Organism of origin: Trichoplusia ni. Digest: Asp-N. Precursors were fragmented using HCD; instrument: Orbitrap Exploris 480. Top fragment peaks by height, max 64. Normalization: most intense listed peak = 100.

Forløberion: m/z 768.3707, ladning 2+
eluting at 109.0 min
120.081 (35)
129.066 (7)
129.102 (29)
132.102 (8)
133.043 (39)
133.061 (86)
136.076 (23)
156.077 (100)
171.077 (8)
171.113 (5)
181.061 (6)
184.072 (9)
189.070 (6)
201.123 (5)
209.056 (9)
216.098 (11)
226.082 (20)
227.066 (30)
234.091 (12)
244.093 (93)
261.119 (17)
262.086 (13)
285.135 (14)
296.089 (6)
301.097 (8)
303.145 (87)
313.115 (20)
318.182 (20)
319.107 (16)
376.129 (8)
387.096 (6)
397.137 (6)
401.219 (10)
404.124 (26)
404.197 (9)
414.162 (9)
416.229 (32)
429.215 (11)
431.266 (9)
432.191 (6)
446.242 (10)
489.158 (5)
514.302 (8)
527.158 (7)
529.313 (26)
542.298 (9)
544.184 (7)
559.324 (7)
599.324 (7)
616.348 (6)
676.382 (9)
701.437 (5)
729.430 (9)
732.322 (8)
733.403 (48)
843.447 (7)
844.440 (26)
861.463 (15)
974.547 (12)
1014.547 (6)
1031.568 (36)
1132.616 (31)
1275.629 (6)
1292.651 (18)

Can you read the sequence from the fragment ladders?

For the precursor at m/z 768.3707 in charge state 2+, the neutral mass is 1534.727 Da.

y ions: C-terminus first, starting mass water plus a proton (19.018):
y1 156.077: +137.059 = H
y2 303.145: +147.068 = F
y3 416.229: +113.084 = L/I
y4 529.313: +113.084 = L/I
y5 676.382: +147.069 = F
y6 733.403: +57.021 = G
y7 861.463: +128.060 = Q
y8 974.547: +113.084 = L/I
y9 1031.568: +57.021 = G
y10 1132.616: +101.048 = T
y11 1292.651: +160.035 = C(+57.02)
Last y ion to whole peptide (MH+): 243.08 = possibly D + Q, or E + N, or G + W (order not shown)

We read the b series from the N-terminus, starting from a proton (1.007):
b2 244.093: +243.086 = possibly D + Q, or E + N, or G + W (order not shown)
b3 404.124: +160.031 = C(+57.02)

That gives [gap 243.086]C[Carbamidomethyl]TGLQGFLLFH; these steps do not settle the rest. Any L could be I.

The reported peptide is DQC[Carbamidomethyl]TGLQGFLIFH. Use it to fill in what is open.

The gap of 243.086 is DQ, calculated 243.086.
The whole peptide comes to 1534.724 Da, against 1534.727 measured.

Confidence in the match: very high
Explained peaks: 156.077 [y1 +H], 303.145 [y2 +F], 416.229 [y3 +I], 529.313 [y4 +L], 676.382 [y5 +F], 733.403 [y6 +G], 861.463 [y7 +Q], 974.547 [y8 +L], 1031.568 [y9 +G], 1132.616 [y10 +T], 1292.651 [y11 +C[Carbamidomethyl]], 244.093 [b2 +DQ], 404.124 [b3 +C[Carbamidomethyl]], 285.135 [y2-H2O], 844.440 [y7-NH3], 1014.547 [y9-NH3], 1275.629 [y11-NH3], 226.082 [b2-H2O], 227.066 [b2-NH3], 387.096 [b3-NH3], 544.184 [b5-H2O], 216.098 [a2], 376.129 [a3], 171.113 [int GL], 234.091 [int C[Carbamidomethyl]T-CO], 262.086 [int C[Carbamidomethyl]T], 301.097 [int C[Carbamidomethyl]TG-H2O], 318.182 [int GFL], 319.107 [int C[Carbamidomethyl]TG], 431.266 [int GFLI], 432.191 [int C[Carbamidomethyl]TGL], 446.242 [int LQGF], 120.081 [imm F], 133.043 [imm C(cam)]